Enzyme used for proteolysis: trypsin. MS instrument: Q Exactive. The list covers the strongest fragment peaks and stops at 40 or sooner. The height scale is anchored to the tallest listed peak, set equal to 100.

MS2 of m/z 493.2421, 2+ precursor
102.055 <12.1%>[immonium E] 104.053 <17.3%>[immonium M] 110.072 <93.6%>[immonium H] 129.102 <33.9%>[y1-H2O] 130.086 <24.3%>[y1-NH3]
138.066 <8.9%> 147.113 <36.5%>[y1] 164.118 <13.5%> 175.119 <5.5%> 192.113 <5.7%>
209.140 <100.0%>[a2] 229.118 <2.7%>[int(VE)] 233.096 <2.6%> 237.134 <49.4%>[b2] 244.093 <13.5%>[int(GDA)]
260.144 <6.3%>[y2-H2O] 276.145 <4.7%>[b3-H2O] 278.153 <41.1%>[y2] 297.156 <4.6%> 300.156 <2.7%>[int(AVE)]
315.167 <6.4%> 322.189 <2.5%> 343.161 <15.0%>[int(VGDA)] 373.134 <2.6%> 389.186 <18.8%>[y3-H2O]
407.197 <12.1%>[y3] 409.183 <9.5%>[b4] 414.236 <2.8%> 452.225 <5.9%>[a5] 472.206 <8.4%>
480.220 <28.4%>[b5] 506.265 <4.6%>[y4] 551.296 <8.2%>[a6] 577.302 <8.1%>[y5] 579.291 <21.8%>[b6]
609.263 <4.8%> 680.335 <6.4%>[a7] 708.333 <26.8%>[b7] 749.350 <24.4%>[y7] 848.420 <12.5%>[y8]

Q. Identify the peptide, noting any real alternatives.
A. {"HVGDAVEMK": 0.99}

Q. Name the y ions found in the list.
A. y1, y2, y3, y4, y5, y7 and y8.

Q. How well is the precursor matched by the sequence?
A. The m/z calculates to 493.2422, so the error is -0.2 ppm.

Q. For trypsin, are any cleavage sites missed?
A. No missed sites.